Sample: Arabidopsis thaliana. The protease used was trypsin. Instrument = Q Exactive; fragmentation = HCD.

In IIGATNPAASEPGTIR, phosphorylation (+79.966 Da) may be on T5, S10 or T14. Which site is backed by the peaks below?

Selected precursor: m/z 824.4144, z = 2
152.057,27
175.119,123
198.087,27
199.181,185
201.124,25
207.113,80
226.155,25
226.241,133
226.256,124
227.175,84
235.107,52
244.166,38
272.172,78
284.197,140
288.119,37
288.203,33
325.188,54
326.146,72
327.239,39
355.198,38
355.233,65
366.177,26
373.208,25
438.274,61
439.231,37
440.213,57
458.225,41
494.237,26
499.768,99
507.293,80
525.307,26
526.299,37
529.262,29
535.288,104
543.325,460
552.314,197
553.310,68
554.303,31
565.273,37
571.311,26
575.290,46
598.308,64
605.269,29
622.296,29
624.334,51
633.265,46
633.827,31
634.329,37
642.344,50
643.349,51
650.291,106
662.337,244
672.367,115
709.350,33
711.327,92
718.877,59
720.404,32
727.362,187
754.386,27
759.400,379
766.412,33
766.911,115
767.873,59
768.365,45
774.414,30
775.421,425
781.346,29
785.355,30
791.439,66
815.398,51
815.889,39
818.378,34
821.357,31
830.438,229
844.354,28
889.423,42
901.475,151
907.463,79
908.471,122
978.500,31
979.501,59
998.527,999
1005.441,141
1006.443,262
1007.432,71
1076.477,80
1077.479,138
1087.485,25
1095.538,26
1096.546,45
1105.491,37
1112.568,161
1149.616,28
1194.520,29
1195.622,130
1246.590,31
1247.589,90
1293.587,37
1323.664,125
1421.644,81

Looking at y7 at 759.400, y8 at 830.438 and y10 at 998.527, the match is with T5, not with S10. y5 at 543.325, y7 at 759.400 and y10 at 998.527: consistent with T5, not with T14. The modification sits at T5, so the peptide is IIGAT(ph)NPAASEPGTIR.

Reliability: strong
Identified fragments: y1 (175.119); a2 (199.181); b2 (227.175); b3 (284.197); int(ASE) (288.119); y2 (288.203); a4 (327.239); b4 (355.233); b5-H3PO4 (438.274); y10++ (499.768); y5-NH3 (526.299); y5 (543.325); b6-H3PO4 (552.314); y12-H3PO4++ (598.308); a6 (622.296); b6-NH3 (633.265); y13-H3PO4++ (633.827); y13-H3PO4++ isotope (634.329); b6 (650.291); y14-H3PO4++ (662.337); y6 (672.367); y14++ (711.327); y15-H3PO4++ (718.877); b8-H3PO4 (720.404); y7 (759.400); y15++ (767.873); p-H3PO4++ (775.421); b9-H3PO4 (791.439); p-H2O++ (815.398); p-NH3++ (815.889); b8 (818.378); y8 (830.438); b9 (889.423); y9 (901.475); y10 (998.527); b11-H2O (1087.485); y11-NH3 (1095.538); b11 (1105.491); y11 (1112.568); y12 (1293.587); y14-H3PO4 (1323.664); y14 (1421.644)